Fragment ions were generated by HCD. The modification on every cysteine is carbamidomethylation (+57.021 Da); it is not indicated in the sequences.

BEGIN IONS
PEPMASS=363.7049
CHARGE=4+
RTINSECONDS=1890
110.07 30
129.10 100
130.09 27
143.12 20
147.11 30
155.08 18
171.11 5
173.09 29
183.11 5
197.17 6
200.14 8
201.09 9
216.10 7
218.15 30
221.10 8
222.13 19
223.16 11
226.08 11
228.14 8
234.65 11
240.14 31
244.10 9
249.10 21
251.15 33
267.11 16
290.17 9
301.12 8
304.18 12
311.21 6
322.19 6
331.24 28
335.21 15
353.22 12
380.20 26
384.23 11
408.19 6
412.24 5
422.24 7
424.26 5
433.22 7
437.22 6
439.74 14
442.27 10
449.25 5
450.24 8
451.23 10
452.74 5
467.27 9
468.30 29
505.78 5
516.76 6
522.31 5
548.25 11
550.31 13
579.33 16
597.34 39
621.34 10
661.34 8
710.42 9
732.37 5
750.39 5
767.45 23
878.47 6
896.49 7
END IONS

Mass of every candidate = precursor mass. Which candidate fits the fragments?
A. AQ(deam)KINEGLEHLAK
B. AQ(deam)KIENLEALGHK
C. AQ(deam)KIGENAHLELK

Select A (AQ(deam)KINEGLEHLAK). Matched ions (b and y): 13 for A, 6 for B and 5 for C.

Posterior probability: 99%
What each peak is:
y1 147.11
y2 218.15
y3 331.24
y4 468.30
y4^2 234.65
y5 597.34
y6 710.42
y7 767.45
y7^2 384.23
y8 896.49
y9^2 505.78
b2 201.09
b4 442.27
y1-18 129.10
y1-17 130.09
y2-18 200.14
y5-18 579.33
y5-18^2 290.17
y8-18^2 439.74
b4-18 424.26
a2 173.09
int(GL-28) 143.12
int(GL) 171.11
int(NE-28) 216.10
int(HL-28) 223.16
int(NE-18) 226.08
int(IN) 228.14
int(NE) 244.10
int(EH-18) 249.10
int(HL) 251.15
int(EH) 267.11
int(NEG) 301.12
int(HLA) 322.19
int(LEH) 380.20
int(GLEH) 437.22
int(EHLA) 451.23
Imm-H 110.07